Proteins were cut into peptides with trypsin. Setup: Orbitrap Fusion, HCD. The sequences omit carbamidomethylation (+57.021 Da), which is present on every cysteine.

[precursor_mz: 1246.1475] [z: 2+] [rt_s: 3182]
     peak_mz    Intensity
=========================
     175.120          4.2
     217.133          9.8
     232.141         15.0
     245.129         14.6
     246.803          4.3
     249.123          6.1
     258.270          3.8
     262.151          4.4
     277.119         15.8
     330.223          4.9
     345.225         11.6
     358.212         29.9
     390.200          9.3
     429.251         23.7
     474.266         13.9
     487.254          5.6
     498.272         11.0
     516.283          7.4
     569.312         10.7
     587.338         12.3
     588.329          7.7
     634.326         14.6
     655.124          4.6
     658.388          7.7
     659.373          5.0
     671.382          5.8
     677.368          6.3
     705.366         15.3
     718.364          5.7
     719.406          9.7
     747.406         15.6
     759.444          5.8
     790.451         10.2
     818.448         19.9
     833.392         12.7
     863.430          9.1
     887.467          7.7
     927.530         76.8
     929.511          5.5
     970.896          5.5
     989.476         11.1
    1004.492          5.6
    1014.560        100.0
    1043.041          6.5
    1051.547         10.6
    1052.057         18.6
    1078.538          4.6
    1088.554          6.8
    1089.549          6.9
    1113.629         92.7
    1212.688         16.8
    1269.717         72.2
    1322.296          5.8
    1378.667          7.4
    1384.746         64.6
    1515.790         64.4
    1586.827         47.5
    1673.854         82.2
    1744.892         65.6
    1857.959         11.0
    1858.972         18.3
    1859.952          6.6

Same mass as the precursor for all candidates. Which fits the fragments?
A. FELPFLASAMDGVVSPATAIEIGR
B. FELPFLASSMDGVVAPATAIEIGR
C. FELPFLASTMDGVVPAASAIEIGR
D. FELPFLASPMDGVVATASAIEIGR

Option A. Per candidate, the matched b and y ions number 25 for A, 18 for B, 16 for C and 16 for D.

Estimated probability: 99%
Peak annotations:
175.120	y1
217.133	int(PF-CO)
232.141	y2
245.129	int(PF)
249.123	a2
277.119	b2
345.225	y3
358.212	int(LPF)
390.200	b3
429.251	int(PFLA)
474.266	y4
487.254	b4
516.283	int(PFLAS)
634.326	b5
658.388	y6
747.406	b6
759.444	y7
790.451	a7
818.448	b7
887.467	b8-H2O
927.530	y9
1014.560	y10
1043.041	y21-NH3++
1051.547	y21++
1052.057	y21++ iso1
1089.549	b10-H2O
1113.629	y11
1212.688	y12
1269.717	y13
1378.667	b13
1384.746	y14
1515.790	y15
1586.827	y16
1673.854	y17
1744.892	y18
1857.959	y19
1858.972	y19 iso1